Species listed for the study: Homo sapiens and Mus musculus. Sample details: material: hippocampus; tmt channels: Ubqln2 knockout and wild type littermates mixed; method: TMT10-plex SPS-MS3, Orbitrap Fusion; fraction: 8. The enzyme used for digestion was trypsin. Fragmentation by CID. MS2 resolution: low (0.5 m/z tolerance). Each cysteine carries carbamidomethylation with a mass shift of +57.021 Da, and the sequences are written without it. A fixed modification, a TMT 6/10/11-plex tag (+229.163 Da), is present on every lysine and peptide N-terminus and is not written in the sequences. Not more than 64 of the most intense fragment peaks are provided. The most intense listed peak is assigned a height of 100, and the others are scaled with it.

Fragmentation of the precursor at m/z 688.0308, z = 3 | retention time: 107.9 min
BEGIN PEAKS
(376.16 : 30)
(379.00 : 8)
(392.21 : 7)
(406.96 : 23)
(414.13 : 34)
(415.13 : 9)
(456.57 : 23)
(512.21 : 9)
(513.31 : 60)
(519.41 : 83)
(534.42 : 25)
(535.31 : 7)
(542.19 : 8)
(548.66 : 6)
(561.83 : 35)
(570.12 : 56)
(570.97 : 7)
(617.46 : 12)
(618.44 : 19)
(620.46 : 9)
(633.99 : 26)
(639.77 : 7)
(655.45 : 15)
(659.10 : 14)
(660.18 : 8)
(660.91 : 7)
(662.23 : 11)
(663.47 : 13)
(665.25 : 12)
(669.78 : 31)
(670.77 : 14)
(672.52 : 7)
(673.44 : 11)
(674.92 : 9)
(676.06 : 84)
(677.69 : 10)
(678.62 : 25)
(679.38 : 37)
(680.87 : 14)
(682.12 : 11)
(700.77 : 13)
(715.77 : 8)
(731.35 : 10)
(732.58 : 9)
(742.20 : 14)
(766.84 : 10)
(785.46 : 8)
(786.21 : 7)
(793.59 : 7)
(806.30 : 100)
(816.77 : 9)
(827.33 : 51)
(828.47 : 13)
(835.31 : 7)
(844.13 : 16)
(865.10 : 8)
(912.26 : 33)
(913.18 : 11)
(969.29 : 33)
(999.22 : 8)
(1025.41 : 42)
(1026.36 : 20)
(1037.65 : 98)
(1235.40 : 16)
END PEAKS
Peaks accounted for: 827.33 y9 | 414.13 y9²⁺ | 1037.65 y11 +PL | 519.41 y11²⁺ | 676.06 y14²⁺ +AEL | 513.31 b3 +PGE | 655.45 b5 +AA | 392.21 b7²⁺ +GA | 912.26 b8 +E | 1025.41 b9 +L | 561.83 b10²⁺ +P | 618.44 b11²⁺ +L | 512.21 y6-H2O | 828.47 y9 M+1 | 913.18 b8 M+1 | 1026.36 b9 M+1
ID: PGEAAGAELPLPEAGGPGSR
Probability: 0.90
PTMs: only the fixed ones
Monoisotopic mass: 2061.0694 Da
Intensity explained: 44%
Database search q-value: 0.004
Observed mass: 2061.071 Da
Peptide ends: one end was not made by the enzyme
Order taken from the database: P1-E3, P12-R20